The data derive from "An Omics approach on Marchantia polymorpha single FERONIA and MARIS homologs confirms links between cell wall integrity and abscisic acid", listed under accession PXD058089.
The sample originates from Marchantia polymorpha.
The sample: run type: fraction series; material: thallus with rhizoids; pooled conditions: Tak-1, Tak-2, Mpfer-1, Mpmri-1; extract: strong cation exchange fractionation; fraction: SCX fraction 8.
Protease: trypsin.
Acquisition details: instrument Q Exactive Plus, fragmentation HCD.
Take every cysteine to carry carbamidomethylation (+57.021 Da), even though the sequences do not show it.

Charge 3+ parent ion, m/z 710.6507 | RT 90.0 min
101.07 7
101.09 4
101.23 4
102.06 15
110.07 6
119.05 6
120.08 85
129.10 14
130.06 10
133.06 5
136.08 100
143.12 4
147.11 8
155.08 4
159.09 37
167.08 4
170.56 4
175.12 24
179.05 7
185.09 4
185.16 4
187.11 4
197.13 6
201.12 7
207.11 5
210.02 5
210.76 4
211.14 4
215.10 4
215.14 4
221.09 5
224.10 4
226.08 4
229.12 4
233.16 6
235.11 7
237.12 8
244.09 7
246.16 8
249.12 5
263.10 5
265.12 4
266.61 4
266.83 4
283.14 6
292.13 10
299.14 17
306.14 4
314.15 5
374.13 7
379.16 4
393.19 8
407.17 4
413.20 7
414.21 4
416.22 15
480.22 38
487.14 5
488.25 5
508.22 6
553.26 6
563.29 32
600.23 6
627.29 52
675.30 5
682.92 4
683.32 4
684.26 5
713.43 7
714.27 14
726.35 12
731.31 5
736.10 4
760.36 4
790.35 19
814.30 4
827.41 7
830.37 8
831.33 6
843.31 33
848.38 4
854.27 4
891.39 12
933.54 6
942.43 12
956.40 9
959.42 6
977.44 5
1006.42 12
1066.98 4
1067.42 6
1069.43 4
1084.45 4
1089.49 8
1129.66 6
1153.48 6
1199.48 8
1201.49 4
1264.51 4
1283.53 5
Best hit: YGWTGPSVEFDTYFSM[Oxidation]AR
ID confidence: 99%
Modifications: oxidation on M16; Elemental formula: C98H132N22O30S; Mass error: +4.8 ppm; Explained intensity: 63%; Backbone bonds with an ion: 13 of 17; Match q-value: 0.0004
Marked peaks: 102.06: immonium E, 120.08: immonium F, 136.08: immonium Y, 155.08: int. GP, 159.09: immonium W, 167.08: int. PS-18, 175.12: y1, 185.09: int. PS, 187.11: int. SV, 201.12: int. VE-28, 207.11: int. FS-28, 221.09: b2, 229.12: int. VE, 235.11: int. FS, 237.12: int. TY-28, 246.16: y2, 263.10: int. FD, 265.12: int. TY, 314.15: y5^2, 393.19: y3, 407.17: b3, 413.20: int. PSVE, 416.22: y4-64, 480.22: y4, 508.22: b4, 563.29: y5-64, 627.29: y5, 675.30: int. PSVEFD, 726.35: y6-64, 731.31: b7-18, 790.35: y6, 827.41: y7-64, 830.37: b8-18, 848.38: b8, 891.39: y7, 942.43: y8-64, 959.42: b9-18, 977.44: b9, 1006.42: y8, 1089.49: y9-64, 1153.48: y9, 1264.51: y10-18